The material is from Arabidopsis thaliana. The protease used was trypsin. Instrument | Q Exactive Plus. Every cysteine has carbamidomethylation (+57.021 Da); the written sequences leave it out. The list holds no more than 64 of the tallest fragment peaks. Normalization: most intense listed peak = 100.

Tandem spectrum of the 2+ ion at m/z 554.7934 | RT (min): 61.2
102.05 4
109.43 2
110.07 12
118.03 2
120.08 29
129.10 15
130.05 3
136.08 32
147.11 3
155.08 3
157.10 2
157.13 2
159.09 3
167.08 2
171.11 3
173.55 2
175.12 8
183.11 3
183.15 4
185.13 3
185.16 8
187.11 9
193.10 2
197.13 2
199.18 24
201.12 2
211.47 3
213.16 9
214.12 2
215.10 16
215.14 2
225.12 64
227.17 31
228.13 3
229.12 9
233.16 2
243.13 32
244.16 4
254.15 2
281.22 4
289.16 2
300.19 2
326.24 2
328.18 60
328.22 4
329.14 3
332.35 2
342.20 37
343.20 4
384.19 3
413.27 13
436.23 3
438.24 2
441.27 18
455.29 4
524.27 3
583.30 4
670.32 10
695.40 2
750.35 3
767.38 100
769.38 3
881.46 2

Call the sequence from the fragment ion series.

The precursor, m/z 554.7934 with charge state 2+, has neutral mass 1107.572 Da.

The y series is read from the C-terminus and starts from water plus a proton (19.018):
y1 175.12: +156.10 = R
y ion 289.16: +114.04 = a gap consistent with N, or G + G
y ion 436.23: +147.07 = F
y ion 583.30: +147.07 = F
y ion 670.32: +87.02 = S
y ion 767.38: +97.06 = P
Last y ion to whole peptide (MH+): 341.20 = residues not identified by this step

The b series goes from the N-terminus, and its starting value is a proton (1.007):
b1 130.05: +129.04 = a gap consistent with E
b2 243.13: +113.08 = L/I
b3 342.20: +99.07 = V

Reading, N- to C-terminus: <gap 129.04>LVPSFF<gap 114.04>R (unresolved stretches are given as masses). Any L could be I.

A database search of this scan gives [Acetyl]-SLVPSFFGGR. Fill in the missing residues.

129.04 Da is [Acetyl]-S, whose residues add up to 129.043.
114.04 Da is GG, whose residues add up to 114.043.
Calculated mass 1107.571 Da; observed 1107.572 Da.

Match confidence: 99%
Assigned peaks: 175.12 (y1), 289.16 (y3), 436.23 (y4), 583.30 (y5), 670.32 (y6), 767.38 (y7), 384.19 (y7^2), 130.05 (b1), 243.13 (b2), 342.20 (b3), 750.35 (y7-17), 225.12 (b2-18), 102.05 (a1), 215.14 (a2), 185.16 (int. LV-28), 197.13 (int. VP), 213.16 (int. LV), 120.08 (imm F)